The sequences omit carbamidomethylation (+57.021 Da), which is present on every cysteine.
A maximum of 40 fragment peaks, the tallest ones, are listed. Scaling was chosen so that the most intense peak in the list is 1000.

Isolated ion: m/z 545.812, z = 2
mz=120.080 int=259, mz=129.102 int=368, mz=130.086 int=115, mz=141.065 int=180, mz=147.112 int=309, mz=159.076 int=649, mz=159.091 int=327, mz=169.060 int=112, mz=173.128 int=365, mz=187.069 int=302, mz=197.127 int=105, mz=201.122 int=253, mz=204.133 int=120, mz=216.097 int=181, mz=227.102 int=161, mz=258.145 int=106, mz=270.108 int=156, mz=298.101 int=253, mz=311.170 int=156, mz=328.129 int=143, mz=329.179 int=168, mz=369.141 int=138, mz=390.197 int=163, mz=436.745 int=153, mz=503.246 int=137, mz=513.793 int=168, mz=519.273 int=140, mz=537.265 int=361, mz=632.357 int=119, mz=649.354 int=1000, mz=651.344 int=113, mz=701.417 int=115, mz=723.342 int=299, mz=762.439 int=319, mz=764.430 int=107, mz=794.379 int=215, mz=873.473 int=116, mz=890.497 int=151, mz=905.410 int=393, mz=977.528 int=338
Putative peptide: LSQLPEYIK - firm
Intensity explained: 42%
Measured neutral mass: 1089.609 Da
Marked peaks: 129.102 = y(1)-H2O, 130.086 = y(1)-NH3, 147.112 = y(1), 173.128 = a(2), 201.122 = b(2), 311.170 = b(3)-H2O, 329.179 = b(3), 436.745 = y(7)-H2O^2+, 503.246 = internal LPEY, 649.354 = y(5), 762.439 = y(6), 873.473 = y(7)-NH3, 890.497 = y(7), 977.528 = y(8)

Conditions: The sample material stems from Caenorhabditis elegans. Protease for the digest: trypsin. Recorded with HCD fragmentation (instrument: Orbitrap Exploris 480).